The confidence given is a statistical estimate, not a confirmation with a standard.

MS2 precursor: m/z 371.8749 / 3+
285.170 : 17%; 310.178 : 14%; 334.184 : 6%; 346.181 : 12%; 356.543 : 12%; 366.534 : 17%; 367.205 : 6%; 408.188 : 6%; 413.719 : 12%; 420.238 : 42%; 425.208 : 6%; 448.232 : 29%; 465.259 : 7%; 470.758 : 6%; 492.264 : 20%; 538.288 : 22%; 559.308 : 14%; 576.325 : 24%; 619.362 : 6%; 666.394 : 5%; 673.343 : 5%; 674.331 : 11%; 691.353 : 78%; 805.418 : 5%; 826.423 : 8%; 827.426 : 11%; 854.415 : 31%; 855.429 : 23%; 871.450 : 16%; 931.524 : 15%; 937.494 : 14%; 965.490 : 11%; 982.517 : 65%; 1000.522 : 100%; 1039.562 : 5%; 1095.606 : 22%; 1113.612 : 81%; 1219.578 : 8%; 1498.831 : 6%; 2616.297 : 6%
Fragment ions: b2 = 285.170, b5^2 = 346.181, a3 = 420.238, b3 = 448.232, y4 = 538.288, b4-NH3 = 559.308, b4 = 576.325, y5 = 666.394, b5-H2O = 673.343, b5-NH3 = 674.331, b5 = 691.353, a6 = 826.423, b6 = 854.415, b6 isotope = 855.429, b7-NH3 = 965.490, b7 = 982.517, p = 1113.612
Ranked matches:
  RQYKDYKI (high)
Monoisotopic mass: 1112.5978 Da
Mass error: +4.5 ppm
Share of listed intensity explained: 59%
Source protein: Protein arginine N-methyltransferase 1 (PRMT1, Q99873)
Residues: 206-213
Protein's organism: Homo sapiens
Precursor neutral mass: 1112.603 Da
Stretches of unproven order: R1-Q2

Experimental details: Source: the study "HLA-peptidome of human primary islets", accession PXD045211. Species: Homo sapiens. Sample details: material: pancreatic islets; clinical group: non-diabetic donor; treatment: none (untreated); extract: HLA class I-bound peptides (W6/32 immunoprecipitation). There was no protease digestion in this experiment. Recorded on timsTOF SCP.